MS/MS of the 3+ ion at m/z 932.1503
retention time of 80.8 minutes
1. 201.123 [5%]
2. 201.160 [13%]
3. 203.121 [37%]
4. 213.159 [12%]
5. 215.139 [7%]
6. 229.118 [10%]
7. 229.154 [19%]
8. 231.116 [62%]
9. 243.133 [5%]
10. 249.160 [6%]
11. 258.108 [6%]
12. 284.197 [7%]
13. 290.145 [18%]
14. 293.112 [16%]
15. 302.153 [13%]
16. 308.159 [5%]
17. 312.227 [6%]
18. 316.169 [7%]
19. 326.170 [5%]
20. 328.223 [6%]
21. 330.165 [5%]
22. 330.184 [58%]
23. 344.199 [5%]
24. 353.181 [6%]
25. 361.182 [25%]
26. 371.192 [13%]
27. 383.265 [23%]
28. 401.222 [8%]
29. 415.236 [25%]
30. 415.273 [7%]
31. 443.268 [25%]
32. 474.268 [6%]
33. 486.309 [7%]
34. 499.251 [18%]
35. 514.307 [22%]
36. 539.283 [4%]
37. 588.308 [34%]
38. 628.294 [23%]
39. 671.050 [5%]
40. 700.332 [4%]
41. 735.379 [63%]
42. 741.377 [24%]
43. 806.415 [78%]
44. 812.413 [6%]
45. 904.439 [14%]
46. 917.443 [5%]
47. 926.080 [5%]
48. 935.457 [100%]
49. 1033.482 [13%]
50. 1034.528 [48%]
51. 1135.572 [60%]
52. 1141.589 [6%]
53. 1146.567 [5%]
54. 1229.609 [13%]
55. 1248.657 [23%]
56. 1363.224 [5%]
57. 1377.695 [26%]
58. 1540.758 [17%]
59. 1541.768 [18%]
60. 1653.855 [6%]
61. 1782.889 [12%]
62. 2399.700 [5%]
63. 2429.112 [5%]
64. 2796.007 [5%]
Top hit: MVVLAPSSVQELYELTVEAFNIADR
Match confidence: secure, 99%
Alternative assignments: none
Mods: none
Calculated monoisotopic mass: 2793.4259 Da
Precursor error: +1.1 ppm
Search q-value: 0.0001
Precursor neutral mass: 2793.429 Da
What each peak is: {"201.123": "internal TV", "203.121": "a2", "213.159": "internal VL", "215.139": "internal LT", "229.118": "internal VE", "231.116": "b2", "243.133": "internal EL", "258.108": "internal QE", "284.197": "internal VLA", "290.145": "y2", "293.112": "internal YE", "312.227": "internal VVL", "330.165": "internal TVE", "330.184": "b3", "353.181": "internal QEL-18", "361.182": "y3", "371.192": "internal QEL", "383.265": "internal VVLA", "415.273": "a4", "443.268": "b4", "474.268": "y4", "486.309": "a5", "499.251": "internal PSSVQ", "514.307": "b5", "588.308": "y5", "628.294": "internal PSSVQE", "735.379": "y6", "806.415": "y7", "917.443": "y8-18", "935.457": "y8", "1034.528": "y9", "1135.572": "y10", "1141.589": "b11", "1248.657": "y11", "1377.695": "y12", "1540.758": "y13", "1541.768": "y13 isotope", "1653.855": "y14", "1782.889": "y15"}

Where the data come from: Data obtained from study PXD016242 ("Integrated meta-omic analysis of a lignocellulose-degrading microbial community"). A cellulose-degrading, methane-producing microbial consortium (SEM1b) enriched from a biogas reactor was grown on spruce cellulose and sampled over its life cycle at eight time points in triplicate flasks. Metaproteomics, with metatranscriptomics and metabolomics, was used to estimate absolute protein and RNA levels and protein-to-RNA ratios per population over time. The sample: organism: SEM1b microbial consortium (Ruminiclostridium thermocellum, Coprothermobacter proteolyticus, Methanothermobacter thermautotrophicus and others); material: cells from culture; medium: spruce cellulose medium; time: 13 h. enzyme=trypsin. MS/MS on Q Exactive, fragmentation by HCD.